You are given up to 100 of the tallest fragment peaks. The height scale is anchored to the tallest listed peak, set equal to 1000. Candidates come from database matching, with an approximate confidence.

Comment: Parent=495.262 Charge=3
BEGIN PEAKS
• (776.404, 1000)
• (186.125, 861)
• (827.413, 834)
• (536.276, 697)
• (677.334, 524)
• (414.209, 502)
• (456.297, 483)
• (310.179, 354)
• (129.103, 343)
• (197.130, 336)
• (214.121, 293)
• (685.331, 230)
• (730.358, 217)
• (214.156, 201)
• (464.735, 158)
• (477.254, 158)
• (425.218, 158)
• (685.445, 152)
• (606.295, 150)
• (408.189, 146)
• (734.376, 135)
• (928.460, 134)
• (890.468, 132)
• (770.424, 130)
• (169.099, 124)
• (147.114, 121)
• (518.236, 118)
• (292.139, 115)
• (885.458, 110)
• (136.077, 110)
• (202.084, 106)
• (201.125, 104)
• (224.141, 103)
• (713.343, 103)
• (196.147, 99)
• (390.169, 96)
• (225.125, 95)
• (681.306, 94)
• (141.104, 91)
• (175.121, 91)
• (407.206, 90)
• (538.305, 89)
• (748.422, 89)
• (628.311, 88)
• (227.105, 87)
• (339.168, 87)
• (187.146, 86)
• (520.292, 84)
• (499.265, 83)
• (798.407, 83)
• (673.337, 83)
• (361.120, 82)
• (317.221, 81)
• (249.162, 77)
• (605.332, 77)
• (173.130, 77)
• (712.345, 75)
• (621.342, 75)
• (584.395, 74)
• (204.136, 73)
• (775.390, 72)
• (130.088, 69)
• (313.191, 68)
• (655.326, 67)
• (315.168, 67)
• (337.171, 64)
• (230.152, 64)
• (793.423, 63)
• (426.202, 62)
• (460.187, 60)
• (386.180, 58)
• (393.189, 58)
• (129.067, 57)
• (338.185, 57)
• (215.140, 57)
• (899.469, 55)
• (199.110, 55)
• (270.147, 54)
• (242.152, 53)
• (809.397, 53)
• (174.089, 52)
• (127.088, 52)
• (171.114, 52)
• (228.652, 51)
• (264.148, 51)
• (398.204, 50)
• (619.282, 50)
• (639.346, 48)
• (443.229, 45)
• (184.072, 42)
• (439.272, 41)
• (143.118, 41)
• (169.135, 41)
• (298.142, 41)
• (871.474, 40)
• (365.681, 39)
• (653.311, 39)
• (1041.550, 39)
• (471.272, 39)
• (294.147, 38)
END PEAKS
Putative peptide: QLNSLTPGHPEYK, probability 99%
Calculated mass: 1482.7467 Da
Matched intensity: 39%
Bonds covered: 9 of 12
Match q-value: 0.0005
Order taken from the database: Q1-L2, N3-S4, P10-E11
Ion assignments: 129.103 (y1-H2O+), 130.088 (y1-NH3+), 136.077 (Y immonium), 147.114 (y1+), 214.156 (a2+), 224.141 (b2-H2O+), 225.125 (b2-NH3+), 242.152 (b2+), 310.179 (y2+), 315.168 (int LNS), 337.171 (y5++), 338.185 (b3-H2O+), 339.168 (b3-NH3+), 365.681 (y6++), 390.169 (int PEY), 393.189 (int TPGH), 414.209 (y7++), 425.218 (b4-H2O+), 426.202 (b4-NH3+), 443.229 (b4+), 464.735 (y8++), 536.276 (y4+), 538.305 (b5-H2O+), 639.346 (b6-H2O+), 655.326 (y5-H2O+), 673.337 (y5+), 681.306 (int PGHPEY), 712.345 (y6-H2O+), 730.358 (y6+), 793.423 (b8-H2O+), 809.397 (y7-H2O+), 827.413 (y7+), 928.460 (y8+), 1041.550 (y9+)
Probable second peptide in the scan: NVVAEC[+57.0215]LGK/2 at m/z 495.26, with 204.136 (y2+), 214.121 (b2+), 313.191 (b3+), 317.221 (y3+), 477.254 (y4+), 606.295 (y5+), 677.334 (y6+), 776.404 (y7+)

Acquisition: The proteins underwent trypsin digestion. The instrument was Orbitrap Fusion Lumos, and the fragmentation method was HCD.